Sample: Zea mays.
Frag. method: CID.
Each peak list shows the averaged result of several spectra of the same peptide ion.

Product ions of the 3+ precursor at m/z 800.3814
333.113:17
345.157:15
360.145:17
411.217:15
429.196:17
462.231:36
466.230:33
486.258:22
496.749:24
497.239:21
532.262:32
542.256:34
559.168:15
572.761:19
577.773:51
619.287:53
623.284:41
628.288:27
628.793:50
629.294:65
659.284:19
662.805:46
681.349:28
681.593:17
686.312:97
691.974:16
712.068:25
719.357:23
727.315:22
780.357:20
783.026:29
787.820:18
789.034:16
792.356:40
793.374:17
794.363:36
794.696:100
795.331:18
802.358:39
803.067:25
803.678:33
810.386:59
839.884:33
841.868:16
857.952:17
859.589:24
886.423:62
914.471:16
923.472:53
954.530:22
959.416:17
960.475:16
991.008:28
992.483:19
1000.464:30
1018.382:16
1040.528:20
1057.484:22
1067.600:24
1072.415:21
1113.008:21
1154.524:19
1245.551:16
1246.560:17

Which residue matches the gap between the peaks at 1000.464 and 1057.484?
The step is 57.020; glycine (G) has residue mass 57.021 and matches it.

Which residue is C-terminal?
R = arginine.

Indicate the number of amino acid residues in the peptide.
Peptide length = 22 residues.

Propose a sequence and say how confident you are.
HLSELTELC[+57.0215]ATSGNSLGYGFSR
Estimated confidence: 0.99

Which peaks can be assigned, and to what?
466.230 y4, 629.294 y5, 686.312 y6, 886.423 y8, 1000.464 y9, 1057.484 y10, 572.761 y11++, 1245.551 y12, 623.284 y12++, 681.349 b6, 810.386 b7, 923.472 b8, 462.231 b8++, 542.256 b9++, 1154.524 b10, 577.773 b10++, 628.288 b11++, 1113.008 b21++, 619.287 b11-H2O++, 662.805 b12-H2O++, 792.356 b15-NH3++, 794.363 p-H2O+++, 794.696 p-NH3+++, 333.113 internal C[+57.0215]AT, 345.157 internal LC[+57.0215]A, 360.145 internal TSGN, 1246.560 y12 isotope

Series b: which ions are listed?
b6, b7, b8, b9, b10, b11 and b21.

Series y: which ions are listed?
y4, y5, y6, y8, y9, y10, y11 and y12.

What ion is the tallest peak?
m/z 794.696 is p-NH3+++: the whole peptide after loss of ammonia.

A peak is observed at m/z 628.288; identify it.
That's b11++ at m/z 628.288, in other words the first 11 residues (HLSELTELCAT), charge 2+.